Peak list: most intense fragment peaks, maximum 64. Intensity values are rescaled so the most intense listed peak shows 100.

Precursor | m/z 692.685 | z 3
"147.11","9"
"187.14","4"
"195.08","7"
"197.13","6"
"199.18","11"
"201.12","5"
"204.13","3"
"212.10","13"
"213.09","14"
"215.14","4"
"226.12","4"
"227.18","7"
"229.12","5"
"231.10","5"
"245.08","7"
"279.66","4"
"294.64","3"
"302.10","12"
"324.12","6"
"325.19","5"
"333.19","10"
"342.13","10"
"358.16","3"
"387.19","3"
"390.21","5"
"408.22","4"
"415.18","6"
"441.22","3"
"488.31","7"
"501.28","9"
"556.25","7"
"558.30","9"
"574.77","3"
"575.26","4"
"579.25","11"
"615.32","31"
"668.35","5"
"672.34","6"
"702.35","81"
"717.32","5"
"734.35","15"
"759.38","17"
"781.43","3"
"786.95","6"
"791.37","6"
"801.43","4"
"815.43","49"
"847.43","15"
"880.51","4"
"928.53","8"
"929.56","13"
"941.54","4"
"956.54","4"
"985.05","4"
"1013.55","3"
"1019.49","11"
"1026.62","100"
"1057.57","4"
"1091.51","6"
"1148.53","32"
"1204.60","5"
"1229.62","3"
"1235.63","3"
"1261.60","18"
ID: KNDFTQID(cam)ELISGGPAWK
Confidence: 90%
Modified residues: carbamidomethylation on D8
Elemental formula: C93H142N24O30
Backbone bonds with an ion: 12 of 17
Observed mass: 2075.033 Da
Order not shown by the fragments: K1-D3, F4-Q6, P15-A16
Fragment annotation: 147.11 [y1+], 199.18 [internal LI-CO], 201.12 [internal IS], 212.10 [internal GGP], 226.12 [b2-NH3+], 227.18 [internal LI], 279.66 [y5++], 294.64 [b5-H2O++], 302.10 [internal D(cam)E], 333.19 [y2+], 358.16 [b3+], 408.22 [y8++], 415.18 [internal ID(cam)E], 501.28 [y4+], 558.30 [y5+], 574.77 [b9++], 615.32 [y6+], 702.35 [y7+], 717.32 [b6-NH3+], 734.35 [b6+], 815.43 [y8+], 847.43 [b7+], 928.53 [y9+], 1019.49 [b8+], 1057.57 [y10+], 1148.53 [b9+], 1229.62 [y11+], 1261.60 [b10+]

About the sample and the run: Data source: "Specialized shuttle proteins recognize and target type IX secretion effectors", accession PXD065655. Sample species: Flavobacterium johnsoniae. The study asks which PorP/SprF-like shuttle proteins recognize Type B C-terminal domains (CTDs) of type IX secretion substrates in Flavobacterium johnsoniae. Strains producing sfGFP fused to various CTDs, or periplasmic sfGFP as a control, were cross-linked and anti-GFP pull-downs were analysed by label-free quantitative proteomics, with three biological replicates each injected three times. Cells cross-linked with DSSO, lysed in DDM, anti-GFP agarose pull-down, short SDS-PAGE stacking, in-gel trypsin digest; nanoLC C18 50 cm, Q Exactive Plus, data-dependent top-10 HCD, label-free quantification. Sample conditions: strain: CJ1827 (streptomycin-resistant derivative of ATCC 17061); material: cell lysate; medium: Casitone Yeast Extract (CYE); extract: anti-GFP co-immunoprecipitation after DSSO cross-linking. Cleaved with trypsin. Instrument for these spectra: Q Exactive Plus. Where isotope peaks gave a fragment's charge, it was converted to its singly charged m/z.